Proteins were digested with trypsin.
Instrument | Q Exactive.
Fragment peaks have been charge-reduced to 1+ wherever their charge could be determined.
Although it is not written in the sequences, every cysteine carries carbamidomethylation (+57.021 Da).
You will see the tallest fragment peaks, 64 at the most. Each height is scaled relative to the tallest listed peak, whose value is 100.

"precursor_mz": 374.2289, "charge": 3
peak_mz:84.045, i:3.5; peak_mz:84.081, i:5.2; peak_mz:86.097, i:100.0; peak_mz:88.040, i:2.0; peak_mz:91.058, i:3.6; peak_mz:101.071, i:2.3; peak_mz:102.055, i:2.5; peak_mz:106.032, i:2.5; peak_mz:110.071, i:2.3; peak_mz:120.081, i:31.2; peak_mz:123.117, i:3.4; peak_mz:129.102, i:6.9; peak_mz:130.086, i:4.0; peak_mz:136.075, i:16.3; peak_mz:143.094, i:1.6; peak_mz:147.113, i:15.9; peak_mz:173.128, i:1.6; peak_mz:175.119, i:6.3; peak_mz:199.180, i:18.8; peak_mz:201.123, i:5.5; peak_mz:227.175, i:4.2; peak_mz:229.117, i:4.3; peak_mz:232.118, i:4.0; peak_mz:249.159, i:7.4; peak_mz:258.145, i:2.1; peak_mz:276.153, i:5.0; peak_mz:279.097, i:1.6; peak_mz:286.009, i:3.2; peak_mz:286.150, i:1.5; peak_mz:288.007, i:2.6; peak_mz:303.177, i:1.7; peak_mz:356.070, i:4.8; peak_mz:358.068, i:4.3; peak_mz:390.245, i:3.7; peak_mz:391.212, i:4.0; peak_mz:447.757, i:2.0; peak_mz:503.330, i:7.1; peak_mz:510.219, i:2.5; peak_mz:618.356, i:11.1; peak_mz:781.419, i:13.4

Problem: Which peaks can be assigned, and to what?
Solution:
* 175.12 = y1 +R
* 618.36 = y5
* 781.42 = y6 +Y
* 391.21 = y6++
* 447.76 = y7++ +I
* 227.18 = b2 +LL
* 199.18 = a2
* 173.13 = internal IS-CO
* 201.12 = internal IS
* 84.08 = imm K-NH3
* 86.10 = imm L/I
* 136.08 = imm Y

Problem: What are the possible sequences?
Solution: LLIYKISN[Deamidated]R (strong, 90%)

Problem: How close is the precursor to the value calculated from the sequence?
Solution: Taking 374.2290 as the calculated m/z, the error equals -0.3 ppm.

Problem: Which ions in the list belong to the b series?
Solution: b2.